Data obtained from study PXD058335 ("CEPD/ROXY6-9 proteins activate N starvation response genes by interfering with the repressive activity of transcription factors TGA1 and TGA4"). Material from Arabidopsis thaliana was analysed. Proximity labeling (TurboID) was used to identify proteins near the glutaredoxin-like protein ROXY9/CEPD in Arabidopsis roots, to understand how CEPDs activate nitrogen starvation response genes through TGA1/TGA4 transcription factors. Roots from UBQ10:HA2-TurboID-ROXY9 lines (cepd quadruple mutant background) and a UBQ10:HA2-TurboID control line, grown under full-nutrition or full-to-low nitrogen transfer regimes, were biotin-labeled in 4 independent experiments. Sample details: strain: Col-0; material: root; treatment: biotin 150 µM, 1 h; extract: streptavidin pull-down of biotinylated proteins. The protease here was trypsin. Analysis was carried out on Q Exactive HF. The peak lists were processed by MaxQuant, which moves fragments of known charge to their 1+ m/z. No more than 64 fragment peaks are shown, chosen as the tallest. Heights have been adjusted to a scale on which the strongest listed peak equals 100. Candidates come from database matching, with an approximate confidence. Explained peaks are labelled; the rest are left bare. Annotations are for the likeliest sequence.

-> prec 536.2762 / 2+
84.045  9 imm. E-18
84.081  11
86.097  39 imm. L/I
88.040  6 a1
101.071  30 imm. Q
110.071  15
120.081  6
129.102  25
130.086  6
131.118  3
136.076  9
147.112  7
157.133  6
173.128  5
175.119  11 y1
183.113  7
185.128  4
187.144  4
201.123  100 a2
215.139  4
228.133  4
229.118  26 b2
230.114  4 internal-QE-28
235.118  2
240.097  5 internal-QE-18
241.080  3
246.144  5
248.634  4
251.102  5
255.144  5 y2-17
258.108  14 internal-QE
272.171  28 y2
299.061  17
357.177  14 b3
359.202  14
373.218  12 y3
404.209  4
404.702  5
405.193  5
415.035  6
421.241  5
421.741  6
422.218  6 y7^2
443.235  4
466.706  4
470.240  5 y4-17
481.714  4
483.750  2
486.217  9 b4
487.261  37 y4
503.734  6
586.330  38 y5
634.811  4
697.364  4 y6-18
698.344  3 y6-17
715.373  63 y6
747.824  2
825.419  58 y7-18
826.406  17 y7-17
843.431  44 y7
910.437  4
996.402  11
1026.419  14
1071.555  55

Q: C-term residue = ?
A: R, that is, arginine.

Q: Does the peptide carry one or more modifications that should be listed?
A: None.

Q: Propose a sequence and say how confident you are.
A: DLQEVNTPR
Posterior probability: 0.99

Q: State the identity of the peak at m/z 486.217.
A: m/z 486.217 represents b4, namely the first 4 residues (DLQE), charge 1+.

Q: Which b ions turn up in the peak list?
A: b2, b3 and b4.